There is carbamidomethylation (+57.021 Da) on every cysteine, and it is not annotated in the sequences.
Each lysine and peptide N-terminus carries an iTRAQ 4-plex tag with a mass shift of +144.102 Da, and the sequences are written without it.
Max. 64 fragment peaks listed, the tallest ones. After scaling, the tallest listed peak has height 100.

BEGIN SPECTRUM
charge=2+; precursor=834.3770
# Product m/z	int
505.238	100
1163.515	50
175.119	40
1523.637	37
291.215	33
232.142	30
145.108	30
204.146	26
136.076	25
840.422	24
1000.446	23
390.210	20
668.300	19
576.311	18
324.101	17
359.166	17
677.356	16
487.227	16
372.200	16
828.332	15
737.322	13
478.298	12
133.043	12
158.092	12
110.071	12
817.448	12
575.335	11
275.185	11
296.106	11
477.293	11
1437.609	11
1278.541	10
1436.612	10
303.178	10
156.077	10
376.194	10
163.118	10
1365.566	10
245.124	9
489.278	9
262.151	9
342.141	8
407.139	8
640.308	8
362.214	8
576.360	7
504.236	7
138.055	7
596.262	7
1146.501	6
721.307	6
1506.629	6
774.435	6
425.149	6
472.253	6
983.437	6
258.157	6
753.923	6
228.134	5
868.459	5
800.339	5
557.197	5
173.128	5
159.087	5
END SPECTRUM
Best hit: SASDYCYTSLNSR
Est. probability: 99%
Other candidates: n/a
Elemental formula: C66[13C]3H106N19[15N]O26S
Matched intensity: 73%
Protein match: Disintegrin and metalloproteinase domain-containing protein 1b (Adam1b, Q8R534)
Protein's organism: Mus musculus
Observed mass: 1666.739 Da
What each peak is:
ion	m/z
immonium C(cam)	133.043
immonium Y	136.076
intact tag	145.108
y1-NH3	158.092
y1	175.119
a1	204.146
internal LN	228.134
b1	232.142
y2-NH3	245.124
y2	262.151
a2	275.185
internal YC-CO	296.106
b2	303.178
internal YC	324.101
y3-NH3	359.166
a3	362.214
b3-H2O	372.200
y3	376.194
b3	390.210
internal CYT-H2O	407.139
internal CYT	425.149
y4-NH3	472.253
b4-H2O	487.227
y4	489.278
b4	505.238
y5	576.311
a5	640.308
b5	668.300
y6	677.356
a6	800.339
b6	828.332
y7	840.422
y8	1000.446
y9	1163.515
y10	1278.541
y11	1365.566
y12	1436.612
y12 M+1	1437.609

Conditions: Sample from Mus musculus. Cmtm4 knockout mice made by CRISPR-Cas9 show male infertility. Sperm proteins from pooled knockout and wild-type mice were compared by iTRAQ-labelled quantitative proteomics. The sample: material: sperm; itraq mix: Cmtm4 knockout and wild type. Proteins were digested with trypsin. Mass spectrometer: Q Exactive.